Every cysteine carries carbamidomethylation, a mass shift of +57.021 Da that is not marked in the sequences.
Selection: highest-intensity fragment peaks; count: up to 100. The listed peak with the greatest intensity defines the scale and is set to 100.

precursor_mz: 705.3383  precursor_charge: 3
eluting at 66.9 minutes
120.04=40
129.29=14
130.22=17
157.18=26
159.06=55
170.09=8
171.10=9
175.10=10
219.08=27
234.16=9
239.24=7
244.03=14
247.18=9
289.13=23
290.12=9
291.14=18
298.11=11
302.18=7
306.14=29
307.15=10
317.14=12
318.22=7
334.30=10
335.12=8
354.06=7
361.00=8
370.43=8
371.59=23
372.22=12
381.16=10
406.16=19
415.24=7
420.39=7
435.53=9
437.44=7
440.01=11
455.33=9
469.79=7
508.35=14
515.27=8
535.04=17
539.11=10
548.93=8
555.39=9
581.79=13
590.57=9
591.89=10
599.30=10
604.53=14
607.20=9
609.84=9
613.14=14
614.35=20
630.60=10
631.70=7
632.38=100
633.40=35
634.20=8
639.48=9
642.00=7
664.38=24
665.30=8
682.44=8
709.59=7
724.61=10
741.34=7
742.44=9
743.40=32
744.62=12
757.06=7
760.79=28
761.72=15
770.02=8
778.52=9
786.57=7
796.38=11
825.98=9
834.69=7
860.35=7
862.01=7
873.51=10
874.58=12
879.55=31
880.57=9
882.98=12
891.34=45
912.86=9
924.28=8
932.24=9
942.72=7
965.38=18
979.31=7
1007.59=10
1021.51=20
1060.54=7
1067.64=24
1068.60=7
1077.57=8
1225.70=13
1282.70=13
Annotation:
234.16  y2 +SK
291.14  y3 +G
406.16  y4 +D
535.04  y5 +E
632.38  y6 +P
873.51  y8 +IQ
437.44  y8++
1077.57  y10 +GF
891.34  y16++
334.30  b2 +WF
912.86  b15++
614.35  y6-H2O
743.40  y7-NH3
1060.54  y10-NH3
306.14  a2
120.04  imm F
159.06  imm W
633.40  y6 isotope
Best hit: WFNEQKGFGFIQPEDGSK
Assignment confidence: confident
Elemental formula: C98H136N24O29
Theoretical neutral mass: 2112.9905 Da
Protein's organism: Methylorubrum extorquens
Neutral mass: 2112.993 Da
Order taken from the database: W1-F2, N3-F8, G9-F10, I11-Q12, S17-K18

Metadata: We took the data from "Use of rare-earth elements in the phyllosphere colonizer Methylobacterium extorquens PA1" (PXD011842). organism=Methylorubrum extorquens PA1. Conditions of this sample: strain: PA1; material: bacterial cells. enzyme=trypsin. MS instrument: Orbitrap Fusion | fragmentation: HCD. Expect fragment mass errors of up to 0.5 m/z.